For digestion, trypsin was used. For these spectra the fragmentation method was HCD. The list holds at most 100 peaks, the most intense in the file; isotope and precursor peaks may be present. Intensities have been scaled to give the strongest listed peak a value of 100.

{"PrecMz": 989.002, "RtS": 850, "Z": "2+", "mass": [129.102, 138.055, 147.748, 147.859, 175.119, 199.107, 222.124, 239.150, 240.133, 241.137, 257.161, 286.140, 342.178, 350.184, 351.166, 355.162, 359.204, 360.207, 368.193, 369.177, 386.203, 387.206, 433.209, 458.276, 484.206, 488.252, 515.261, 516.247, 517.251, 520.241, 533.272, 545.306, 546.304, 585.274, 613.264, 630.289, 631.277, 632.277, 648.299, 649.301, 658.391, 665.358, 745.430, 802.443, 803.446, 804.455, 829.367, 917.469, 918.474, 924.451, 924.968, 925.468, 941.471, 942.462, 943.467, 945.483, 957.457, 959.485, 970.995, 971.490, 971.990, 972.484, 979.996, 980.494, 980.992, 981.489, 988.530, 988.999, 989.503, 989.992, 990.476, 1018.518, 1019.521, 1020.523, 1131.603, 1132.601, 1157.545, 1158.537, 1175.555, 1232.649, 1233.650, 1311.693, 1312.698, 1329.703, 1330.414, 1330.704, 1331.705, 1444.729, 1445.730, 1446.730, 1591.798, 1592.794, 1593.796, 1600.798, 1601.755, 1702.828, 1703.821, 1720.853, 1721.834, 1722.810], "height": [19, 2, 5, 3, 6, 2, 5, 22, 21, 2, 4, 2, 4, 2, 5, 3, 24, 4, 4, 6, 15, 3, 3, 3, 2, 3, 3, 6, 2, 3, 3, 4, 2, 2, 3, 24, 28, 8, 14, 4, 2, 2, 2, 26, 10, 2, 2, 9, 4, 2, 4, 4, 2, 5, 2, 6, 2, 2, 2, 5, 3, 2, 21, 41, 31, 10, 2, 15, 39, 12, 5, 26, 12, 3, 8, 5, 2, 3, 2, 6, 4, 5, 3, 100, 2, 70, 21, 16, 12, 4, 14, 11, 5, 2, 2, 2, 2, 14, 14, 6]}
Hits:
1) QKEFDPTITDGSLSVPSR	99%
PTMs: none
Intensity explained: 82%
Bond coverage: 15 of 17
Residues the ladder does not order: G11-S12, P16-S17
Ion assignments: 175.119 y_1, 199.107 internal PT, 239.150 b_2-H2O, 240.133 b_2-NH3, 241.137 b_2-NH3+i, 257.161 b_2, 342.178 y_3-NH3, 359.204 y_3, 360.207 y_3+i, 368.193 b_3-H2O, 369.177 b_3-NH3, 386.203 b_3, 387.206 b_3+i, 458.276 y_4, 515.261 b_4-H2O, 516.247 b_4-NH3, 517.251 b_4-NH3+i, 520.241 internal KEFD, 533.272 b_4, 545.306 y_5, 546.304 y_5+i, 630.289 b_5-H2O, 631.277 b_5-NH3, 632.277 b_5-NH3+i, 648.299 b_5, 649.301 b_5+i, 658.391 y_6, 665.358 y_13²⁺, 802.443 y_8, 803.446 y_8+i, 804.455 y_8+2i, 829.367 b_7-NH3, 917.469 y_9, 918.474 y_9+i, 924.968 y_17²⁺, 925.468 y_17²⁺+i, 941.471 b_8-H2O, 942.462 b_8-NH3, 943.467 b_8-NH3+i, 959.485 b_8, 979.996 precursor-H2O²⁺, 980.494 precursor-NH3²⁺, 980.992 precursor-NH3²⁺+i, 981.489 precursor-NH3²⁺+2i, 988.999 precursor²⁺, 1018.518 y_10, 1019.521 y_10+i, 1020.523 y_10+2i, 1131.603 y_11, 1132.601 y_11+i, 1157.545 b_10-H2O, 1158.537 b_10-NH3, 1175.555 b_10, 1232.649 y_12, 1233.650 y_12+i, 1311.693 y_13-H2O, 1312.698 y_13-H2O+i, 1329.703 y_13, 1330.704 y_13+i, 1331.705 y_13+2i, 1444.729 y_14, 1445.730 y_14+i, 1446.730 y_14+2i, 1591.798 y_15, 1592.794 y_15+i, 1593.796 y_15+2i, 1600.798 b_15-H2O, 1702.828 y_16-H2O, 1703.821 y_16-H2O+i, 1720.853 y_16